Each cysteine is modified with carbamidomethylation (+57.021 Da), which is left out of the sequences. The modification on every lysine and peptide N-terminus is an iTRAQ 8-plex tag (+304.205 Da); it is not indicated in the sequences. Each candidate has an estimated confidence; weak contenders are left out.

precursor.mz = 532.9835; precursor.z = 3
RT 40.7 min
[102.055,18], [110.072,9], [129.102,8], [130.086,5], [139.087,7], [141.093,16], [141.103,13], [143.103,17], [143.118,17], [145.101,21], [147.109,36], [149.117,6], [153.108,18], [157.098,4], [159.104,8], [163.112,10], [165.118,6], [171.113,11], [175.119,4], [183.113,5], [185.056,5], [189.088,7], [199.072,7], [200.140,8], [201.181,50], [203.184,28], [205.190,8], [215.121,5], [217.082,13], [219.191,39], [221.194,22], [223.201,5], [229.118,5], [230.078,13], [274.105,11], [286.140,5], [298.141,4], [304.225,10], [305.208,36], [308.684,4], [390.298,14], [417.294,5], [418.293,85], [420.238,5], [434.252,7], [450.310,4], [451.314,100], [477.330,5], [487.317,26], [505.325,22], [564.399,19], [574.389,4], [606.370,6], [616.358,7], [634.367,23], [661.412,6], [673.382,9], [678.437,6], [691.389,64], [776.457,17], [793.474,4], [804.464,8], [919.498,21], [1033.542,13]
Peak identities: 102.06 imm E, 143.12 internal GL-CO, 171.11 internal GL, 217.08 internal SE, 229.12 internal LD, 230.08 internal DN, 286.14 internal GLD, 305.21 cleaved tag, 390.30 a1, 418.29 b1, 451.31 y1, 477.33 a2, 487.32 b2-H2O, 505.33 b2, 564.40 y2, 606.37 a3, 616.36 b3-H2O, 634.37 b3, 661.41 y3-NH3, 673.38 b4-H2O, 678.44 y3, 691.39 b4, 793.47 y4, 804.46 b5, 919.50 b6, 1033.54 b7
Proposed peptides:
  ISEGLDNLK (almost certain)
Mods: only the fixed ones; Monoisotopic mass: 1595.9344 Da; Share of listed intensity explained: 56%; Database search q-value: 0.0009; Residues whose order the peaks leave open: none

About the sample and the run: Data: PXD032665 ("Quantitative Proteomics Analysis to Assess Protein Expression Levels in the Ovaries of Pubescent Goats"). Organism of origin: Capra hircus. The study compares ovarian protein abundance between prepubertal and pubertal goats of an indigenous breed to find proteins linked to puberty onset. Left ovaries from three prepubertal and three pubertal goats were labelled with iTRAQ, pooled and analysed together by LC-MS/MS. Sample conditions: strain: Anhui white goat; material: ovary; itraq mix: prepubertal and pubertal ovaries. Digestion was done with trypsin. Which instrument? Q Exactive HF.